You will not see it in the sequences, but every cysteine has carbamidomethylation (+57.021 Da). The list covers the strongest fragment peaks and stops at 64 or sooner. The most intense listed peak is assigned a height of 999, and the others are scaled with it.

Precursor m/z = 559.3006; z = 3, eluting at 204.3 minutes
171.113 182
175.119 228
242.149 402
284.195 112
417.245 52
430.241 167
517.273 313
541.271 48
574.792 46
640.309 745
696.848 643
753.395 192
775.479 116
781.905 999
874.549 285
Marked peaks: 781.905 (y13^2) | 640.309 (y10^2) | 696.848 (y11^2) | 517.273 (y8^2) | 175.119 (y1) | 753.395 (y12^2) | 171.113 (b2) | 284.195 (b3) | 417.245 (y3) | 574.792 (y9^2)
Proposed peptide: IGLLMDMTLRDIER (99%)
Modified residues: none; Precursor mass error: +0.2 ppm; Explained intensity: 78%; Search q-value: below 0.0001; Protein match: DNA-directed RNA polymerase subunit beta' (rpoC, Q88QP1); Taxon: Pseudomonas putida

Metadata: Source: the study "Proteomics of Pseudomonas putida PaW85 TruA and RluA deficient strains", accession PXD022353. The sample was taken from Pseudomonas putida KT2440. The protein sample was treated with trypsin for digestion. The mass spectrometer used for acquisition was LTQ Orbitrap XL.